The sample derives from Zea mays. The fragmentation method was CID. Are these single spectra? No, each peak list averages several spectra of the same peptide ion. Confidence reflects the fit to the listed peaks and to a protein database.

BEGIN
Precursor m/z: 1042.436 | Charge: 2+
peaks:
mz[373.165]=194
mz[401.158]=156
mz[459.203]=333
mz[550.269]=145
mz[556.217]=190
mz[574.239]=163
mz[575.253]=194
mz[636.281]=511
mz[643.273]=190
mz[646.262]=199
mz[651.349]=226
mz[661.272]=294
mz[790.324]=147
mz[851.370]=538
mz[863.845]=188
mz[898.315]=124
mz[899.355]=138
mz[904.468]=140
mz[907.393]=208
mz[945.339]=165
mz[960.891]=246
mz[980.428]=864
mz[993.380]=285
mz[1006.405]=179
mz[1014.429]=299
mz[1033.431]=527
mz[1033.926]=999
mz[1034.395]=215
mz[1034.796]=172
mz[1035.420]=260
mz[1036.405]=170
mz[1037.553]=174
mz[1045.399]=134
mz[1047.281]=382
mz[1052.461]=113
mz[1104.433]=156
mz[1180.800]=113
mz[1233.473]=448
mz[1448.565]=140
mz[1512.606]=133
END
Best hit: AGSAAESSENEAESQSTSADR (probable)
Mods: none; Elemental formula: C78H126N26O41; Cleavages seen: 8 of 20; Residues the ladder does not order: A1-A4, E6-S7, N10-A12, S14-Q15, S16-R21
Annotation: {"parent-NH3++": 1033.926, "y9": 980.428, "y8": 851.370, "y6": 636.281, "b13": 1233.473, "b8": 661.272, "b7-H2O": 556.217, "b8-H2O": 643.273, "y16++": 863.845, "b7": 574.239, "b12": 1104.433, "b9": 790.324, "b15": 1448.565, "y17++": 899.355}